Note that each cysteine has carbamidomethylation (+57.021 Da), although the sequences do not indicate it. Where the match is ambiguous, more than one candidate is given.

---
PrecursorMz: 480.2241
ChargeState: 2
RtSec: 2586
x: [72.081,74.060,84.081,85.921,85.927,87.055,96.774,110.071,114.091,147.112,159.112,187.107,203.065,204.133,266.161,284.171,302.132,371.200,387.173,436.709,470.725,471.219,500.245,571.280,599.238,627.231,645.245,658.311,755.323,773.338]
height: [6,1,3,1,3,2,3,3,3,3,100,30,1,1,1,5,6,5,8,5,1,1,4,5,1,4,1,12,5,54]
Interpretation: SVDSAESHK - almost certain
Modified residues: none; Monoisotopic mass: 958.4356 Da; Mass error: -2.0 ppm; Cleavages seen: 8 of 8; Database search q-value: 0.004; Neutral mass: 958.434 Da
Annotated peaks: 147.112 y1 | 284.171 y2 | 371.200 y3 | 500.245 y4 | 571.280 y5 | 658.311 y6 | 773.338 y7 | 387.173 y7++ | 436.709 y8++ | 187.107 b2 | 302.132 b3 | 266.161 y2-H2O | 755.323 y7-H2O | 159.112 a2 | 471.219 precursor-H2O++ | 203.065 internal-DS | 72.081 imm V | 84.081 imm K-NH3 | 110.071 imm H

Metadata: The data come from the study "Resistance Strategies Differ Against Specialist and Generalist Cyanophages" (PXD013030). Peptides were generated by digestion with trypsin. Mass spectrometer Q Exactive, fragmentation HCD.